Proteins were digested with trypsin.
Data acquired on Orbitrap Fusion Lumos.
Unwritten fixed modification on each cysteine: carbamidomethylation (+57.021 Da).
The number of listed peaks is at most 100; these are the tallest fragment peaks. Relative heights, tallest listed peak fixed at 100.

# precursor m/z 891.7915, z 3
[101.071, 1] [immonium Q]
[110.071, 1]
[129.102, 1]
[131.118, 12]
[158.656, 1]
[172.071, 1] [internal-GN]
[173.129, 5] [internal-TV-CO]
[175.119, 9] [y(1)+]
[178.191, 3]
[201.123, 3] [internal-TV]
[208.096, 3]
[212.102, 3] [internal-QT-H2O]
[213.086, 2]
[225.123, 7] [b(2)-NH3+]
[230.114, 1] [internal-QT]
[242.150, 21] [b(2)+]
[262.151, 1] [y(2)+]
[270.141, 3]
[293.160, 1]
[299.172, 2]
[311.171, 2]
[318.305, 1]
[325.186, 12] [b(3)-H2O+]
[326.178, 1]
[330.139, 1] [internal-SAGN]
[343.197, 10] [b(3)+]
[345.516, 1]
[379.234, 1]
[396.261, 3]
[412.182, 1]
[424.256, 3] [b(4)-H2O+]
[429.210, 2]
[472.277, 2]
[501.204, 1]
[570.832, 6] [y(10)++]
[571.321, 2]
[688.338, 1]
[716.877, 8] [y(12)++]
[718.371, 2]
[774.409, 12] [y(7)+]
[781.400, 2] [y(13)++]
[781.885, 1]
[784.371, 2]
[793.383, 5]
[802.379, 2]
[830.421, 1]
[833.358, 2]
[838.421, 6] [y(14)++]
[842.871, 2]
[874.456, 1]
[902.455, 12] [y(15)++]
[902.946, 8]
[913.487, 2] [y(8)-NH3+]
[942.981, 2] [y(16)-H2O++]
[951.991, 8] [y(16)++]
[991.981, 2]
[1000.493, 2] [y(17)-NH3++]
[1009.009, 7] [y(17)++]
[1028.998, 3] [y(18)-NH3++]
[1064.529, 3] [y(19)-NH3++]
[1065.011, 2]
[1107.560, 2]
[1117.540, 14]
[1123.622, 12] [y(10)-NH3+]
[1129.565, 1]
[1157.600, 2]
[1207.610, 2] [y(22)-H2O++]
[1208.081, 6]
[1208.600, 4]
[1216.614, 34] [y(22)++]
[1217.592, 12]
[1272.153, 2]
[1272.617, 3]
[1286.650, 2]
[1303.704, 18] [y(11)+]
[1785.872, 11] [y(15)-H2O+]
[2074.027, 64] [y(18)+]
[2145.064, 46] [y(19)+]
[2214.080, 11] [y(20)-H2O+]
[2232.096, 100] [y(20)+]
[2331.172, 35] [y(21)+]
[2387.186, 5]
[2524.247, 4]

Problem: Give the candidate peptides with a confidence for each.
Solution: LQTVSAGNVQNEEYPIRPSTLNSR
Confidence: 99%